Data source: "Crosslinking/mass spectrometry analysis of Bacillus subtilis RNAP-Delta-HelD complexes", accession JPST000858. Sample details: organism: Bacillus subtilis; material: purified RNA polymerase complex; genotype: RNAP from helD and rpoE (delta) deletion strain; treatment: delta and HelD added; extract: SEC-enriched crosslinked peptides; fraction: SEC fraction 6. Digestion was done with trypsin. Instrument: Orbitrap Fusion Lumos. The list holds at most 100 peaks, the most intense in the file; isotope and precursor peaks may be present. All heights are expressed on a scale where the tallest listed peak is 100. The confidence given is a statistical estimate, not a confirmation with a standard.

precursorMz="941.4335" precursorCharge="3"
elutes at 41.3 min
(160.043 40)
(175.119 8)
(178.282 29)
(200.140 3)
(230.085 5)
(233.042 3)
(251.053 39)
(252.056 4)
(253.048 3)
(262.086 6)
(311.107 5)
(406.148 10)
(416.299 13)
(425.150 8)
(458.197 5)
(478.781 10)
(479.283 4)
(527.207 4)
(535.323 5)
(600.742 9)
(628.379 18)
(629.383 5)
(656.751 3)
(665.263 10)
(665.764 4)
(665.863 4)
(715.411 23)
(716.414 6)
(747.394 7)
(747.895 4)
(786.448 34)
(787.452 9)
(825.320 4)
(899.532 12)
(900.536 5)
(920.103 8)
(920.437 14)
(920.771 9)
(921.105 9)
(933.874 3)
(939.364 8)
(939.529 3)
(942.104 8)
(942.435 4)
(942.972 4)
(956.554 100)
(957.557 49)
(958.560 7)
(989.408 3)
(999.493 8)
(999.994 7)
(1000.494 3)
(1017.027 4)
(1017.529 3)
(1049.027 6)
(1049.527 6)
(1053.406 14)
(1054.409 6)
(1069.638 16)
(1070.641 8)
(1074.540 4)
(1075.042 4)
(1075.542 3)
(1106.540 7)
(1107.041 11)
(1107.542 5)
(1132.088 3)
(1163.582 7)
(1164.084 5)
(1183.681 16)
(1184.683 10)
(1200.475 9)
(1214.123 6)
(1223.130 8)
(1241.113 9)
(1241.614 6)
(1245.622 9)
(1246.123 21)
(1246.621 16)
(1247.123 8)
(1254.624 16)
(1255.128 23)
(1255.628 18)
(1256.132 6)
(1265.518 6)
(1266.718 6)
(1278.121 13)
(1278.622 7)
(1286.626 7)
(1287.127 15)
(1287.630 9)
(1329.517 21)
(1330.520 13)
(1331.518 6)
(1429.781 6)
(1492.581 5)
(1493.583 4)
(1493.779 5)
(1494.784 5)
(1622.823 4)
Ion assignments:
y1 175.119
a2 200.140
y11-NH3^2 656.751
y11^2 665.263
y11^2 M+1 665.764
y16-NH3^2 989.408
y11 1329.517
y11 M+1 1330.520
y11 M+2 1331.518
y12 1492.581
y12 M+1 1493.583
Hits:
1) NLLDDKEFIEIYTSC(cam)SIETC(cam)ESR: uncertain, 60%
Precursor neutral mass: 2821.279 Da